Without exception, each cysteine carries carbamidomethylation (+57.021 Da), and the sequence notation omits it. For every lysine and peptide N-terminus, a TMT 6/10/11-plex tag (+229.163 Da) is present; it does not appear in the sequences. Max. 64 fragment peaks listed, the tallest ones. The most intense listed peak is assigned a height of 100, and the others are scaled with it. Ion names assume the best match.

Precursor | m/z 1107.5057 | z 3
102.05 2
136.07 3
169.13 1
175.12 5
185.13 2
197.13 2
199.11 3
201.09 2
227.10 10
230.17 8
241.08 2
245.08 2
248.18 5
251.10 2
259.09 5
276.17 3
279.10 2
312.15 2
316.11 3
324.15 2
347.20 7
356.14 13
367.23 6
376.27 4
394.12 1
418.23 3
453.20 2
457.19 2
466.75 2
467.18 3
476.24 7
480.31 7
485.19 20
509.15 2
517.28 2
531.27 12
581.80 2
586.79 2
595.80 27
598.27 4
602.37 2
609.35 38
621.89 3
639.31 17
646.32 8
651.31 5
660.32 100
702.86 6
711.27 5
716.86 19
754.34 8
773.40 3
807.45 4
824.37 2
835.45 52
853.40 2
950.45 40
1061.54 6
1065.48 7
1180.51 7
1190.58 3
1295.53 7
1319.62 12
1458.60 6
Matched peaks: y1 +R at 175.12, b7 at 1061.54, b8 +E at 1190.58, b9 +E at 1319.62, E immonium at 102.05, Y immonium at 136.07, intact tag at 230.17
Matches:
  PTFEIDEEEEEEDENELFPREYFR (prob. 60%)
  none of these (prob. 40%)
Observed mass: 3319.495 Da

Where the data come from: The sample derives from Homo sapiens. Sample conditions: strain: NCI-H1155; material: cells; health: lung cancer cell line; dose: 1 µM; time: 3 h; extract: IMAC phosphopeptide enrichment; tmt channels: DMSO vehicle, foretinib, cabozantinib (duplicates each). Protease for the digest: trypsin. Recorded on Q Exactive.